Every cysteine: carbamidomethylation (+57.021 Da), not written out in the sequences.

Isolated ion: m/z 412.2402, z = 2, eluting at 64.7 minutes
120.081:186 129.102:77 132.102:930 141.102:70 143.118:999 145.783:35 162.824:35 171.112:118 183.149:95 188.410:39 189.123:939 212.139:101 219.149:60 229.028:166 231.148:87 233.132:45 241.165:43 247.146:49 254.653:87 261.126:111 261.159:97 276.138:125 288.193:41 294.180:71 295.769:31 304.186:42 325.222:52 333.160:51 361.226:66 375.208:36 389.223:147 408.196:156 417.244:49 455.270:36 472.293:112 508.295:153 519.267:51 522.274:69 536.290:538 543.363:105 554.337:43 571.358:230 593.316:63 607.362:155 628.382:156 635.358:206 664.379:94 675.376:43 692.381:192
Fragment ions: 120.081 -> immonium F | 132.102 -> y1 | 171.112 -> y2-H2O | 189.123 -> y2 | 212.139 -> b2-CH4SO | 219.149 -> int(FV-CO) | 233.132 -> int(M[Oxidation]I-CO) | 247.146 -> int(FV) | 261.126 -> int(M[Oxidation]I) | 261.159 -> int(IF) | 276.138 -> b2 | 288.193 -> y3 | 325.222 -> b3-CH4SO | 361.226 -> a3 | 389.223 -> b3 | 408.196 -> int(M[Oxidation]IF) | 472.293 -> b4-CH4SO | 508.295 -> a4 | 519.267 -> b4-NH3 | 536.290 -> b4 | 571.358 -> b5-CH4SO | 607.362 -> a5 | 628.382 -> b6-CH4SO | 635.358 -> b5 | 692.381 -> b6
Top hit: KM[Oxidation]IFVGI (prob. 99%)
PTMs: oxidation on M2; Elemental formula: C39H66N8O9S; Mass error: -1.8 ppm; Intensity explained: 67%; Protein match: Cytochrome c (CYCS, P99999); Protein positions: 80-86; Taxon: Homo sapiens; Measured neutral mass: 822.466 Da; Order not shown by the fragments: K1-M2

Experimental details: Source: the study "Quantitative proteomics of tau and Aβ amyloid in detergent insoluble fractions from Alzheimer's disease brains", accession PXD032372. Organism(s): Homo sapiens. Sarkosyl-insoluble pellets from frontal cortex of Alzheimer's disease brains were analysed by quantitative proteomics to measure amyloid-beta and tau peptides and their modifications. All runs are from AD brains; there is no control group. Experimental condition: material: frontal cortex; clinical group: Alzheimer's disease. Digestion: Lys-N. The instrument in this experiment was Orbitrap Eclipse; ions were fragmented by HCD.